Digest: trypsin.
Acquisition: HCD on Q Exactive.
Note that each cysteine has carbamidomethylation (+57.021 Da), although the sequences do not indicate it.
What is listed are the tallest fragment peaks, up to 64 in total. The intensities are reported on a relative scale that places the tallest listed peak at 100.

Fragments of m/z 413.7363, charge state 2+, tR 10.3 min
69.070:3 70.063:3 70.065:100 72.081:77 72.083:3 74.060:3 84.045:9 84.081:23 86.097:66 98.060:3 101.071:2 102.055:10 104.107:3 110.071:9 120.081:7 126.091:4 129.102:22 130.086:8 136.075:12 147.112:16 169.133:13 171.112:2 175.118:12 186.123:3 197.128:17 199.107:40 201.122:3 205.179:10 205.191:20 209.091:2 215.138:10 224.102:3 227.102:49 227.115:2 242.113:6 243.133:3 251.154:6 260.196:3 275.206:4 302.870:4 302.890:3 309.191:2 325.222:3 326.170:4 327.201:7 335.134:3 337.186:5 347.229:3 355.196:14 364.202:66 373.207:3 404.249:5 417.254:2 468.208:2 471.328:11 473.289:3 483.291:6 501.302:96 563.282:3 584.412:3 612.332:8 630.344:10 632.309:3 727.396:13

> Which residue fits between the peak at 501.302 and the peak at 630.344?
The interval measures 129.042 and matches glutamate (E), residue mass 129.043.

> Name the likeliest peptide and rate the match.
1) VPEEPKK (good, 85%)
2) VPEPEKK (speculative, 10%)

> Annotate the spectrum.
147.112 is y1, 275.206 is y2, 501.302 is y4, 251.154 is y4^2, 630.344 is y5, 727.396 is y6, 364.202 is y6^2, 197.128 is b2, 326.170 is b3, 129.102 is y1-H2O, 130.086 is y1-NH3, 483.291 is y4-H2O, 612.332 is y5-H2O, 355.196 is y6-H2O^2, 169.133 is a2, 199.107 is internal PE-CO, 209.091 is internal PE-H2O, 227.102 is internal PE, 70.065 is P immonium, 72.081 is V immonium, 84.045 is E-H2O immonium, 84.081 is K-NH3 immonium, 102.055 is E immonium

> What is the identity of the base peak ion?
m/z 70.065 represents P immonium, namely the immonium ion of proline.

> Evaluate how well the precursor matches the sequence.
Calculated m/z: 413.7371; error: -1.9 ppm.

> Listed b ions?
b2 and b3.

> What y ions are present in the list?
y1, y2, y4, y5 and y6.